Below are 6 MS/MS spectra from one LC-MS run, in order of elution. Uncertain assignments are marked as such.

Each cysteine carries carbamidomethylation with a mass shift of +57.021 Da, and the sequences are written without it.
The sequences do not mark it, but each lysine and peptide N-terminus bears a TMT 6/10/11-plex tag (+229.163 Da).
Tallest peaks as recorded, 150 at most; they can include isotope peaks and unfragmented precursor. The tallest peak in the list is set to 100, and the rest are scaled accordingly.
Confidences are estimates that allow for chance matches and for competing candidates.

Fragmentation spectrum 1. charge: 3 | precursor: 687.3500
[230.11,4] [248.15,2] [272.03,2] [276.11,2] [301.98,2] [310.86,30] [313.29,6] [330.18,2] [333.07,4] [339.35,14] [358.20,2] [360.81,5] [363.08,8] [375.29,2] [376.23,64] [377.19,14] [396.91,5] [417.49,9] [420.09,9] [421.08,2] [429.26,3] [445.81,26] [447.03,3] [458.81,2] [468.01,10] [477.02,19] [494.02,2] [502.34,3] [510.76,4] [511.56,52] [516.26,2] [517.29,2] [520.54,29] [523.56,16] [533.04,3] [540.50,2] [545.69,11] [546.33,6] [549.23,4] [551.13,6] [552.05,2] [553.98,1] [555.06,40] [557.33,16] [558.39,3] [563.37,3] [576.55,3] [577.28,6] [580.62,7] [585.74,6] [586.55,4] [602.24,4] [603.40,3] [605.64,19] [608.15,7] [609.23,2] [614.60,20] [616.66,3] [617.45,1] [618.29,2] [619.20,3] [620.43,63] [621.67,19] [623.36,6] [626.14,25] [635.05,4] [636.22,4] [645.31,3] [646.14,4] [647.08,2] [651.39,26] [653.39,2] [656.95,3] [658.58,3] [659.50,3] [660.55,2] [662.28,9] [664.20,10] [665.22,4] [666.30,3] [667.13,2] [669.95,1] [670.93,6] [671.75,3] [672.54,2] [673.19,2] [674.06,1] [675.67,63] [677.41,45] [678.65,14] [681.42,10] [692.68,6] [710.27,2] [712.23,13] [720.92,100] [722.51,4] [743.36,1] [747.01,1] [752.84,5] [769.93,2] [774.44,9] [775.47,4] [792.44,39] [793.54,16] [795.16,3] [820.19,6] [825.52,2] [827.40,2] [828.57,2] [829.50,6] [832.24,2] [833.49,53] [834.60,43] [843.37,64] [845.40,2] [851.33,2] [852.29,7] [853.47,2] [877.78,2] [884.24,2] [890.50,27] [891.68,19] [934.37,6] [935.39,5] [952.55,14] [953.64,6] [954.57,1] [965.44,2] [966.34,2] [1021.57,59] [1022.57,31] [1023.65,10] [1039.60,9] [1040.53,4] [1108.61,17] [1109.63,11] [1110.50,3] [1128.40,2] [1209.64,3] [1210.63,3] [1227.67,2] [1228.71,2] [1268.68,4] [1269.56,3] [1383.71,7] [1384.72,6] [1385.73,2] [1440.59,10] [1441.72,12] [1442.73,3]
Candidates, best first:
* QAQYLGMSCDGPFK (confident)
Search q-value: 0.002
Explained peaks: 376.23 is y1, 620.43 is y3, 310.86 is y3 2+, 677.41 is y4, 339.35 is y4 2+, 792.44 is y5, 952.55 is y6, 477.02 is y6 2+, 1039.60 is y7, 520.54 is y7 2+, 1227.67 is y9, 614.60 is y9 2+, 670.93 is y10 2+, 429.26 is b2, 557.33 is b3, 833.49 is b5, 417.49 is b5 2+, 890.50 is b6, 445.81 is b6 2+, 1021.57 is b7, 511.56 is b7 2+, 1108.61 is b8, 555.06 is b8 2+, 1268.68 is b9, 1383.71 is b10, 1440.59 is b11, 720.92 is b11 2+, 843.37 is b13 2+, 774.44 is y5-H2O, 681.42 is prec-H2O 3+, 377.19 is y1 isotope, 558.39 is b3 isotope, 793.54 is y5 isotope, 891.68 is b6 isotope, 953.64 is y6 isotope, 1022.57 is b7 isotope, 1040.53 is y7 isotope, 1109.63 is b8 isotope, 1228.71 is y9 isotope, 1269.56 is b9 isotope, 1384.72 is b10 isotope

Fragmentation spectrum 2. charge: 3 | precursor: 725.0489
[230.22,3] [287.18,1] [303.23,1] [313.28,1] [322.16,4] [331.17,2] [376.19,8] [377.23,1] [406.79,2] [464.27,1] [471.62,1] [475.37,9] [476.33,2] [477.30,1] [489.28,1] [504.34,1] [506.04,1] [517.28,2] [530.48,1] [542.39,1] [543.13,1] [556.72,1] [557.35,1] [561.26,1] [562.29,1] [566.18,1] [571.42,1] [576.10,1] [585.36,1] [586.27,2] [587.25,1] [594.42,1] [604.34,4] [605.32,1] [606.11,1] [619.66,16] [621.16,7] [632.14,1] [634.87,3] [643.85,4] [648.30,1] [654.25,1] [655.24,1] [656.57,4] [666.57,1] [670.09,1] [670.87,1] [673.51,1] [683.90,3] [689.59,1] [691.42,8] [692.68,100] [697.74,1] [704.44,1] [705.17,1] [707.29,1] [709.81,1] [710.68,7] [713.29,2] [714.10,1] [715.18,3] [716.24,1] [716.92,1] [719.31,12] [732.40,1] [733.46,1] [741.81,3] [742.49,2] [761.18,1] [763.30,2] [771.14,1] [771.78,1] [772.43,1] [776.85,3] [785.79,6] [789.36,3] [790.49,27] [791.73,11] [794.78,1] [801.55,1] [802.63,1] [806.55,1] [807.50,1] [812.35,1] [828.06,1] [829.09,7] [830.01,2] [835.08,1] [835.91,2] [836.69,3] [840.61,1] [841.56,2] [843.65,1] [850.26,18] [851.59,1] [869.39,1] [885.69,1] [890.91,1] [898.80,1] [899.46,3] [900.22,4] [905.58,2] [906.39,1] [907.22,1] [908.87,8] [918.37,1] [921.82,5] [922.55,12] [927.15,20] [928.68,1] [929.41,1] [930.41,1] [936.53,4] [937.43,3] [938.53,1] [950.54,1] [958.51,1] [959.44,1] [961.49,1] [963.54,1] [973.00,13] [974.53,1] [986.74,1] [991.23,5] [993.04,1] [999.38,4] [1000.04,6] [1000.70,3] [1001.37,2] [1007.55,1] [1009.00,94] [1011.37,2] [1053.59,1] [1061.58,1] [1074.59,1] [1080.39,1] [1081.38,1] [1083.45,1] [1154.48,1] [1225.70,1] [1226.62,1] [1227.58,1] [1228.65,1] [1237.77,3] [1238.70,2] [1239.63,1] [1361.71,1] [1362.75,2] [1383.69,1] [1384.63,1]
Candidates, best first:
* TWSQGFPGGVDVSEVK with a sodium ion in place of a proton (+21.982 Da); the site is not settled (probable)
Explained peaks: 376.19 is y1, 475.37 is y2, 691.42 is y4, 790.49 is y5, 1237.77 is y10, 619.66 is y10 2+, 829.09 is y14 2+, 921.82 is y15 2+, 331.17 is b1, 789.36 is b5, 936.53 is b6, 741.81 is b12 2+, 850.26 is b14 2+, 899.46 is b15 2+, 692.68 is b11 2+ or y11 2+, 719.31 is prec-H2O 3+, 377.23 is y1 isotope, 476.33 is y2 isotope, 937.43 is b6 isotope, 1238.70 is y10 isotope

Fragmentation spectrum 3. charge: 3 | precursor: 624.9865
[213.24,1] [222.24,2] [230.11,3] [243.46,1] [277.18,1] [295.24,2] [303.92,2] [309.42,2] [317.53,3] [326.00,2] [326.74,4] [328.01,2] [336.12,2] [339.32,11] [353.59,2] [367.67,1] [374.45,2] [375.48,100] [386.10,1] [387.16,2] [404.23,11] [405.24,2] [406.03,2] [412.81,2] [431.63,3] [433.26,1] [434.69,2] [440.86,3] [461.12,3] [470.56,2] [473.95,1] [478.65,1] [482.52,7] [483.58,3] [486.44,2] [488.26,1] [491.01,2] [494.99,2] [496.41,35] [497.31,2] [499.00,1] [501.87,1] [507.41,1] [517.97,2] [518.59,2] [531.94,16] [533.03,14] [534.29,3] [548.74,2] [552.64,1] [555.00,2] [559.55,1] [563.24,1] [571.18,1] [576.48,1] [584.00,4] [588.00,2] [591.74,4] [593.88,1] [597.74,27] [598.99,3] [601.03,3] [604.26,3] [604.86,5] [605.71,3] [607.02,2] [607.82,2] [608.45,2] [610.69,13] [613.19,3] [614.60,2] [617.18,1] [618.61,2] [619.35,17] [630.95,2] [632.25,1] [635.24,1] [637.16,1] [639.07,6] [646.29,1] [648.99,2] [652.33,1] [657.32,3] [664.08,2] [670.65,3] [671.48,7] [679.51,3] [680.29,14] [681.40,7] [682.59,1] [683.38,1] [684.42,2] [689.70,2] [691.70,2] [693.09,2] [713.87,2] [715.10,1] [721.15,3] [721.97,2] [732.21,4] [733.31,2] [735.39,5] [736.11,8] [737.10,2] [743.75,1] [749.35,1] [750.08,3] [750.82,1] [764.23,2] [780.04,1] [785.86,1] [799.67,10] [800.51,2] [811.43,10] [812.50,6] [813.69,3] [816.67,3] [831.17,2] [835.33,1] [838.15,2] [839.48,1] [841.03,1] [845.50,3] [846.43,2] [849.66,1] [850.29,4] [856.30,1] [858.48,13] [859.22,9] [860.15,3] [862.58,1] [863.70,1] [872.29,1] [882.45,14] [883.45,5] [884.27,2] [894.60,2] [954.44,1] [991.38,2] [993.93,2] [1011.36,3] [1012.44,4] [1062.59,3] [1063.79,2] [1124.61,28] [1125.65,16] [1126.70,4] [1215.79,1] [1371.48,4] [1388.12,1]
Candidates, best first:
* RTFDLEAMFEQTR (confident)
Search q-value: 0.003 | Termini: one end was not made by the enzyme
Explained peaks: 404.23 is y3, 680.29 is y5, 811.43 is y6, 882.45 is y7, 1124.61 is y9, 375.48 is b4 2+, 496.41 is b6 2+, 1062.59 is b7, 531.94 is b7 2+, 597.74 is b8 2+, 799.67 is b11 2+, 845.50 is b5-NH3, 619.35 is prec-H2O 3+, 405.24 is y3 isotope, 681.40 is y5 isotope, 812.50 is y6 isotope, 883.45 is y7 isotope, 1125.65 is y9 isotope

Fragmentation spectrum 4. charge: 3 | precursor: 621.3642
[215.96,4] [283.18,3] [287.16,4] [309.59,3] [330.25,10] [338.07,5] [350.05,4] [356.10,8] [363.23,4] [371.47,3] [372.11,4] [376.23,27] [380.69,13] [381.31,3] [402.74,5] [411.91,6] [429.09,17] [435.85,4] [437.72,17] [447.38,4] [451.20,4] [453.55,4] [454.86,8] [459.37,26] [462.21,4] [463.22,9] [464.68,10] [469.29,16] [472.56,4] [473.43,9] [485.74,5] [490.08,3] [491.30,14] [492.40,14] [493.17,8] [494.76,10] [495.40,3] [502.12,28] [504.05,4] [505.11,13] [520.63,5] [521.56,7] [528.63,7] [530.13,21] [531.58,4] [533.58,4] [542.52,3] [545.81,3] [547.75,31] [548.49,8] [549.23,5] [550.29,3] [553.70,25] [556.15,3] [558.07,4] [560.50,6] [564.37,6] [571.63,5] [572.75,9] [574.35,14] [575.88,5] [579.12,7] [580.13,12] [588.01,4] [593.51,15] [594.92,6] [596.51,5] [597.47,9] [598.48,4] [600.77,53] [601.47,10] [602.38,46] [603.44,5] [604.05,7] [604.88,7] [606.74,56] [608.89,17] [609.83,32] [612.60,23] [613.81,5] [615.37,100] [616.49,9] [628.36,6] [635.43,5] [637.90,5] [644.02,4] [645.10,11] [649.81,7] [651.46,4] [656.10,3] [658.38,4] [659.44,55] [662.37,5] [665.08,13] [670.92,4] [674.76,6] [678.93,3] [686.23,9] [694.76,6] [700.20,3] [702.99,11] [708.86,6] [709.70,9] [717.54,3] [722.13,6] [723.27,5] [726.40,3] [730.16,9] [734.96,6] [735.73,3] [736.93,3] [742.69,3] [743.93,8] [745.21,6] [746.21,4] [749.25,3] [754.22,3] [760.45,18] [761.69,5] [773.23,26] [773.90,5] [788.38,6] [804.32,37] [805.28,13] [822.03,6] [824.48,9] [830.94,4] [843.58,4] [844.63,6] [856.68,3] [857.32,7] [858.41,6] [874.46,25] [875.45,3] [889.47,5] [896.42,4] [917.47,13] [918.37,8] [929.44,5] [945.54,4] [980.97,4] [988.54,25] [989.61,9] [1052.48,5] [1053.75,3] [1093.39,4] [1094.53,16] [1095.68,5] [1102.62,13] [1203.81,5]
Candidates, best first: not identified

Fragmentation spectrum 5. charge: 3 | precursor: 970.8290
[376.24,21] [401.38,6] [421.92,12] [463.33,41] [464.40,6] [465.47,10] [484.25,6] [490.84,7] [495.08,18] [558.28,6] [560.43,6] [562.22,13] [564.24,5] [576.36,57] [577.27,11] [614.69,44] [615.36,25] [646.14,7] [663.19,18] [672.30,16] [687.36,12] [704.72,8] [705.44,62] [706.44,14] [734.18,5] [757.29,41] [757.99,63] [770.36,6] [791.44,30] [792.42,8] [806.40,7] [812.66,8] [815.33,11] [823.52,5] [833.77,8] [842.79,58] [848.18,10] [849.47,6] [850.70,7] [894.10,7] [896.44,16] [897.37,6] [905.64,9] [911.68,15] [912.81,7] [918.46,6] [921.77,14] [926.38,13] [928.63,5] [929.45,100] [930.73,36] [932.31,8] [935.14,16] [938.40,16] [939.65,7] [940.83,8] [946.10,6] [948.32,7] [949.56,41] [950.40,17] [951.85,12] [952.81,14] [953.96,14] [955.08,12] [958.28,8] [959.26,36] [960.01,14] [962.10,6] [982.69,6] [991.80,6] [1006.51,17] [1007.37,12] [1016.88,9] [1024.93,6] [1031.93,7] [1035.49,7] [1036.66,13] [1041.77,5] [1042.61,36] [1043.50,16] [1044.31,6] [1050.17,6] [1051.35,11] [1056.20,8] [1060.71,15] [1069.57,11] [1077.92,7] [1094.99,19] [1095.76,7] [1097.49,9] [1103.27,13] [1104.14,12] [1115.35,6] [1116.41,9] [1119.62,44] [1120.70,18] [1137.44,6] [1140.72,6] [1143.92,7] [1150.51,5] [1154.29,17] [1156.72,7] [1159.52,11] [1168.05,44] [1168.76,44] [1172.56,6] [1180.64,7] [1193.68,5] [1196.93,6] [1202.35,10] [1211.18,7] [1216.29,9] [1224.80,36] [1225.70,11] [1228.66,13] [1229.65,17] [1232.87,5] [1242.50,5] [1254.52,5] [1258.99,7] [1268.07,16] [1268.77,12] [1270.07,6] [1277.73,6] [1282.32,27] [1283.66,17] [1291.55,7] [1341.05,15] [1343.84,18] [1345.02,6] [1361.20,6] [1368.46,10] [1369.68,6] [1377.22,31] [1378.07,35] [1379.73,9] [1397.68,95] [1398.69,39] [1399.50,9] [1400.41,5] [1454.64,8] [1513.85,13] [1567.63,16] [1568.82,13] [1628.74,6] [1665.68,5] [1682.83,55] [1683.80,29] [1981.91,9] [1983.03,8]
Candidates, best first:
* TCATQGTGLYDGLDWLSHELSK (confident)
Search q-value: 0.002 | Termini: one end was not made by the enzyme
Explained peaks: 376.24 is y1, 463.33 is y2, 576.36 is y3, 705.44 is y4, 421.92 is y5 2+, 929.45 is y6, 465.47 is y6 2+, 1042.61 is y7, 1228.66 is y8, 1343.84 is y9, 1513.85 is y11, 757.29 is y11 2+, 1628.74 is y12, 815.33 is y12 2+, 896.44 is y13 2+, 1060.71 is y17 2+, 562.22 is b3, 791.44 is b5, 949.56 is b7, 1006.51 is b8, 1119.62 is b9, 1397.68 is b11, 1454.64 is b12, 1682.83 is b14, 935.14 is b15 2+, 1981.91 is b16, 1168.05 is b19 2+, 1224.80 is b20 2+, 1268.07 is b21 2+, 464.40 is y2 isotope, 577.27 is y3 isotope, 706.44 is y4 isotope, 792.42 is b5 isotope, 950.40 is b7 isotope, 1007.37 is b8 isotope, 1043.50 is y7 isotope, 1120.70 is b9 isotope, 1345.02 is y9 isotope, 1398.69 is b11 isotope, 1683.80 is b14 isotope, 1983.03 is b16 isotope

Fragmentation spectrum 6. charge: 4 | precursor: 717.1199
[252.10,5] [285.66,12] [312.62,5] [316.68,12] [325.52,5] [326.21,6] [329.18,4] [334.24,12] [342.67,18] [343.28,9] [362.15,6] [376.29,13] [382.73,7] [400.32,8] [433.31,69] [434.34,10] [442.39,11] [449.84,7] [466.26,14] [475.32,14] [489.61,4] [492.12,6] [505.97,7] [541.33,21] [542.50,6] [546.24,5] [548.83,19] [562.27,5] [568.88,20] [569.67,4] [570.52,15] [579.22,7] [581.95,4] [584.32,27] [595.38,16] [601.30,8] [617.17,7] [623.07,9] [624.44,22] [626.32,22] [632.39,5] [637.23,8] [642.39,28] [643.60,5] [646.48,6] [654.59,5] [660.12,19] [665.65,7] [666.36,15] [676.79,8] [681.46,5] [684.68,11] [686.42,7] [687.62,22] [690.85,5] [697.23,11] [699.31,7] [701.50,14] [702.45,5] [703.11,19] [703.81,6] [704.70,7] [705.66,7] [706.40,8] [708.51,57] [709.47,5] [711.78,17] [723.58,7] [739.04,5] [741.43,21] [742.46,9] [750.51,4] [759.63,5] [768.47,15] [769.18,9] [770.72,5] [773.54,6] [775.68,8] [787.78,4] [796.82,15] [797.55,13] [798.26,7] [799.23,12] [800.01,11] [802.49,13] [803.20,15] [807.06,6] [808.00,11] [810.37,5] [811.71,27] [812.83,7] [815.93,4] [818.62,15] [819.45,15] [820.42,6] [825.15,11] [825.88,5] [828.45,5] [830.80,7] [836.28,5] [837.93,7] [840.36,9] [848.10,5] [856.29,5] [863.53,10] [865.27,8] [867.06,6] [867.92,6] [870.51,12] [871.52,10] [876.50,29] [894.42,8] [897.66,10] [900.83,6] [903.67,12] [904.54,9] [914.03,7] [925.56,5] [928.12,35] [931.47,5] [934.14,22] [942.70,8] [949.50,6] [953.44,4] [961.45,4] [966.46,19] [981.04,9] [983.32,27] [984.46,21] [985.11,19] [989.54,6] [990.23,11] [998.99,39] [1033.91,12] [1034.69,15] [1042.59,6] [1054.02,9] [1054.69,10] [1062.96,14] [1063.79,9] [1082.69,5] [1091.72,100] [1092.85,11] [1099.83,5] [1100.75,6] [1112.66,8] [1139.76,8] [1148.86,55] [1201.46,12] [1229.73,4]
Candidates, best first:
* VLVTVEEDDTIMEELVDNHGK with a sodium ion in place of a proton (+21.982 Da); the site is not settled (probable)
Explained peaks: 376.29 is y1, 433.31 is y2, 799.23 is y5, 711.78 is y10 2+, 768.47 is y11 2+, 876.50 is y13 2+, 934.14 is y14 2+, 1062.96 is y16 2+, 329.18 is b1, 442.39 is b2, 541.33 is b3, 642.39 is b4, 741.43 is b5, 870.51 is b6, 1229.73 is b9, 863.53 is b13 2+, 928.12 is b14 2+, 1033.91 is b16 2+, 1091.72 is b17 2+, 1148.86 is b18 2+, 624.44 is b4-H2O, 434.34 is y2 isotope, 542.50 is b3 isotope, 742.46 is b5 isotope

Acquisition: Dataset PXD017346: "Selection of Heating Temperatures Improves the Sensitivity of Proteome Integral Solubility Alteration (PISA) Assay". Organism of origin: Homo sapiens. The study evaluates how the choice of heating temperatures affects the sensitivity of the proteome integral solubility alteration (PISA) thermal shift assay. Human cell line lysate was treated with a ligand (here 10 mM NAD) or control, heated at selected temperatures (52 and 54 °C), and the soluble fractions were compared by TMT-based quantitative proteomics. Proteolytic enzyme: trypsin. Fragmentation was carried out by CID, with Orbitrap Fusion as the instrument. Expect fragment mass errors of up to 0.5 m/z.